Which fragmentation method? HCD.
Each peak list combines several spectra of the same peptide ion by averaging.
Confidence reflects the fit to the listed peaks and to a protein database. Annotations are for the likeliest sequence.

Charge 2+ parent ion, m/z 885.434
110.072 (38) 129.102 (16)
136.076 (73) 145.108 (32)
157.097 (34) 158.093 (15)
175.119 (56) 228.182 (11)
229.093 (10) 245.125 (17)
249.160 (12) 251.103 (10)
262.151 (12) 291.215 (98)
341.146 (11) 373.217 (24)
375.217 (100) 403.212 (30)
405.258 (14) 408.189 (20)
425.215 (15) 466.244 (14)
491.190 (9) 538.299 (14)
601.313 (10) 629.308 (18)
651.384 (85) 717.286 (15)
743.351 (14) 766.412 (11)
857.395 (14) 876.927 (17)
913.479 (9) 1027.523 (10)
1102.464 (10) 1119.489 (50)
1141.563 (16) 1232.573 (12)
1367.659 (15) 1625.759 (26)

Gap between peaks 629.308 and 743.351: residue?
A gap of 114.043 fits asparagine (N), residue mass 114.043.

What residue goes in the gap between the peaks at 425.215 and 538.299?
The observed gap, 113.084, agrees with the residue mass of leucine or isoleucine (L/I), 113.084.

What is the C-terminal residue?
Arginine, symbol R.

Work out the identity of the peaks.
175.119 [y1 +R] | 262.151 [y2 +S] | 425.215 [y3 +Y] | 538.299 [y4 +I] | 651.384 [y5 +L] | 766.412 [y6 +D] | 913.479 [y7 +F] | 1027.523 [y8 +N] | 1141.563 [y9 +N] | 1367.659 [y11 +PE] | 403.212 [b2 +[iTRAQ4plex]-E[Glu->pyro-Glu]F] | 629.308 [b4 +PE] | 743.351 [b5 +N] | 857.395 [b6 +N] | 1119.489 [b8 +FD] | 1232.573 [b9 +L] | 158.093 [y1-17] | 245.125 [y2-17] | 408.189 [y3-17] | 1102.464 [b8-17] | 375.217 [a2] | 601.313 [a4] | 876.927 [precursor-17^2] | 229.093 [int. NN] | 251.103 [int. YS] | 341.146 [int. PEN] | 491.190 [int. NNFD] | 717.286 [int. PENNFD] | 136.076 [imm Y] | 145.108 [tag ion]

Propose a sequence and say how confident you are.
[iTRAQ4plex]-E[Glu->pyro-Glu]FPENNFDLIYSR
Probability correct: 99%

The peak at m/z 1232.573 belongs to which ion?
mz=1232.573; ion=b9; description=the first 9 residues (EFPENNFDL), charge 1+

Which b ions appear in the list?
b2, b4, b5, b6, b8 and b9.

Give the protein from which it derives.
Phosphoethanolamine N-methyltransferase (PMT, Q8IDQ9), residues 115 to 127.